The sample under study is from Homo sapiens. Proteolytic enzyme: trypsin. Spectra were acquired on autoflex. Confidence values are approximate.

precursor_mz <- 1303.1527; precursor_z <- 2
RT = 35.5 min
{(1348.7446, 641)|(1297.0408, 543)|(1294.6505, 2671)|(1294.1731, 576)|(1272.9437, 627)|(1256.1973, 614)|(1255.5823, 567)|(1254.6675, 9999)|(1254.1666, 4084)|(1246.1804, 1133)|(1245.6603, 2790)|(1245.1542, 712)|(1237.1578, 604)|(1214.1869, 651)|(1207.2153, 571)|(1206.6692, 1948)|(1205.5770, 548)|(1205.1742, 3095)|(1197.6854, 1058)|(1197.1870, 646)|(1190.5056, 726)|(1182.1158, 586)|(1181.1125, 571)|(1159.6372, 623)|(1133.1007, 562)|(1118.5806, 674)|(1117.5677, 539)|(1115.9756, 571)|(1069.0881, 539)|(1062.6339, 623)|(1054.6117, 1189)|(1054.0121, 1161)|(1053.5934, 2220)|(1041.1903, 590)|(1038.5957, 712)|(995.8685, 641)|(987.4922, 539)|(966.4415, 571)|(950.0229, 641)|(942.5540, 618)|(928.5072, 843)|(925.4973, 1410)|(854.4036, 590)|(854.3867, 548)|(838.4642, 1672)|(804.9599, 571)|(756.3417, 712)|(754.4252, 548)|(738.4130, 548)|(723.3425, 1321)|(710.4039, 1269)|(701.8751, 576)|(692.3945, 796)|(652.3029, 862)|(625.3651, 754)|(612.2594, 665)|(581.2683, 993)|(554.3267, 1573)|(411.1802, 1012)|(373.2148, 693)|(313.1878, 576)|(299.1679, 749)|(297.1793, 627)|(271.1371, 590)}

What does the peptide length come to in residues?
Residue count: 23.

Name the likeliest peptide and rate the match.
ELEKPIQSKPQS[Phospho]PVIQAAAVS[Phospho]PK
Posterior probability: 0.99

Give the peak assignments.
y5: 581.2683
y6 +A: 652.3029
y7 +A: 723.3425
y20^2: 1117.5677
b6: 710.4039
b7 +Q: 838.4642
b8 +S: 925.4973
b9 +K: 1053.5934
y3-H3PO4: 313.1878
y6-H3PO4: 554.3267
y7-H3PO4: 625.3651
y11-H3PO4: 1062.6339
y21-H3PO4^2: 1133.1007
b6-H2O: 692.3945
b17-H3PO4^2: 928.5072
b22-H3PO4^2: 1181.1125
precursor-H3PO4^2: 1254.1666
precursor-NH3^2: 1294.6505
internal-QAA: 271.1371
precursor-H3PO4^2+i: 1254.6675

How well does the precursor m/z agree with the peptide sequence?
Calculation gives m/z 1303.1555, hence an error of -2.2 ppm.

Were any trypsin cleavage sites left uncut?
No.

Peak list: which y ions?
y5, y6, y7 and y20.